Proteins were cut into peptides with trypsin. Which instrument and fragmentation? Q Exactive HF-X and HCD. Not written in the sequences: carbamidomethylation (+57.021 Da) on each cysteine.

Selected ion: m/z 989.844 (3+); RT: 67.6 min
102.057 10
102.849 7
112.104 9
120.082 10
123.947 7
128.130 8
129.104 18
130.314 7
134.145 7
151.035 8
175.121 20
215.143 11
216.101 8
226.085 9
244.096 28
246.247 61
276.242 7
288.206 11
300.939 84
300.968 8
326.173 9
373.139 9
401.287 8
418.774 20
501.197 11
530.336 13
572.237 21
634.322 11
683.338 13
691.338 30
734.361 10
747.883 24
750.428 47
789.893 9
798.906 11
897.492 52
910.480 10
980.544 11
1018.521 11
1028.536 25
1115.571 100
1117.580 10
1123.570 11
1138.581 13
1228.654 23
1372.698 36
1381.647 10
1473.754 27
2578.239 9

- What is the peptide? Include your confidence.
  - NEEQAKPIDLENLTGSISMFGYELIR (prob. 99%)

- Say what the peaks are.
  * 175.121 = y1
* 288.206 = y2
* 401.287 = y3
* 530.336 = y4
* 750.428 = y6
* 897.492 = y7
* 1028.536 = y8
* 1115.571 = y9
* 1228.654 = y10
* 1372.698 = y12
* 1473.754 = y13
* 244.096 = b2
* 373.139 = b3
* 501.197 = b4
* 572.237 = b5
* 910.480 = b8
* 1138.581 = b10
* 634.322 = b11 2+
* 691.338 = b12 2+
* 747.883 = b13 2+
* 226.085 = b2-H2O
* 789.893 = b14-NH3 2+
* 216.101 = a2
* 215.143 = internal-LT
* 326.173 = internal-PID
* 102.057 = E immonium
* 120.082 = F immonium

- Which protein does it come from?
  YslB family protein (RAK27_06865, A0AAW9JXZ5, Carnobacterium maltaromaticum), residues 3 to 28.